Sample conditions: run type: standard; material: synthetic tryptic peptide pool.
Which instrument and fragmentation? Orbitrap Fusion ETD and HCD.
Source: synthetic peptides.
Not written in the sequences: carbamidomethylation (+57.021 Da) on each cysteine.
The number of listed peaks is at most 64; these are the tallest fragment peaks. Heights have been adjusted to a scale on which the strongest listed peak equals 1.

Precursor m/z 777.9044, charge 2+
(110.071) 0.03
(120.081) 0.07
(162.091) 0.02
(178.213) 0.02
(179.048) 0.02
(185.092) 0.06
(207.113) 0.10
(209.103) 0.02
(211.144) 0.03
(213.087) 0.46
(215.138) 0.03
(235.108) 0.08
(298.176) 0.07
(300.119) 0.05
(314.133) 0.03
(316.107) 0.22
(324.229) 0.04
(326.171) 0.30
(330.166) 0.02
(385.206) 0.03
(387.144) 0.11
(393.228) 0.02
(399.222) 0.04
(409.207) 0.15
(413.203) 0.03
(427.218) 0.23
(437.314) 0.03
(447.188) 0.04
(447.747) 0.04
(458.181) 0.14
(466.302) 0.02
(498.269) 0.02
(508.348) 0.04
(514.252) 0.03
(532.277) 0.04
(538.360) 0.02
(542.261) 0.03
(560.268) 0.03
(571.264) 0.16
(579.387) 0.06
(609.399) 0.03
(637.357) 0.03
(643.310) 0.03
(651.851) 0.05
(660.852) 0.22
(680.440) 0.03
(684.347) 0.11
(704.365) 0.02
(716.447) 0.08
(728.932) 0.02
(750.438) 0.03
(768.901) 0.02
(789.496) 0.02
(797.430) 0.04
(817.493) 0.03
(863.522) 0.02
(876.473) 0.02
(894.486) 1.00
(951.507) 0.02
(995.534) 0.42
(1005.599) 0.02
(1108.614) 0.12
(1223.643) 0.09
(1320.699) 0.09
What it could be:
1) FSPDITPIILAAHC (confidence 0.99)
Molecular formula: C71H111N17O20S
Calculated mass: 1553.7912 Da
Error: +2.0 ppm
Intensity explained: 87%
Cleavages seen: 13 of 13
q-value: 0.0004
Precursor neutral mass: 1553.794 Da
Specificity: one end was not made by the enzyme
Order not shown by the fragments: none
Fragment matches:
(110.071) 0.03 [H immonium]
(120.081) 0.07 [F immonium]
(162.091) 0.02 [unknown]
(178.213) 0.02 [unknown]
(179.048) 0.02 [y1]
(185.092) 0.06 [internal-SP]
(207.113) 0.10 [a2]
(209.103) 0.02 [internal-AH]
(211.144) 0.03 [internal-PI]
(213.087) 0.46 [internal-PD]
(215.138) 0.03 [internal-IT]
(235.108) 0.08 [b2]
(298.176) 0.07 [unknown]
(300.119) 0.05 [internal-SPD]
(314.133) 0.03 [unknown]
(316.107) 0.22 [y2]
(324.229) 0.04 [internal-PII]
(326.171) 0.30 [internal-PDI]
(330.166) 0.02 [internal-DIT]
(385.206) 0.03 [unknown]
(387.144) 0.11 [y3]
(393.228) 0.02 [internal-LAAH]
(399.222) 0.04 [y7^2]
(409.207) 0.15 [unknown]
(413.203) 0.03 [internal-SPDI]
(427.218) 0.23 [internal-PDIT]
(437.314) 0.03 [internal-PIIL]
(447.188) 0.04 [b4]
(447.747) 0.04 [y8^2]
(458.181) 0.14 [y4]
(466.302) 0.02 [unknown]
(498.269) 0.02 [y9^2]
(508.348) 0.04 [internal-PIILA]
(514.252) 0.03 [unknown]
(532.277) 0.04 [a5]
(538.360) 0.02 [unknown]
(542.261) 0.03 [b5-H2O]
(560.268) 0.03 [b5]
(571.264) 0.16 [y5]
(579.387) 0.06 [internal-PIILAA]
(609.399) 0.03 [unknown]
(637.357) 0.03 [internal-PDITPI]
(643.310) 0.03 [b6-H2O]
(651.851) 0.05 [y12-H2O^2]
(660.852) 0.22 [y12^2]
(680.440) 0.03 [unknown]
(684.347) 0.11 [y6]
(704.365) 0.02 [y13^2]
(716.447) 0.08 [unknown]
(728.932) 0.02 [unknown]
(750.438) 0.03 [unknown]
(768.901) 0.02 [prec-H2O^2]
(789.496) 0.02 [unknown]
(797.430) 0.04 [y7]
(817.493) 0.03 [unknown]
(863.522) 0.02 [unknown]
(876.473) 0.02 [unknown]
(894.486) 1.00 [y8]
(951.507) 0.02 [unknown]
(995.534) 0.42 [y9]
(1005.599) 0.02 [unknown]
(1108.614) 0.12 [y10]
(1223.643) 0.09 [y11]
(1320.699) 0.09 [y12]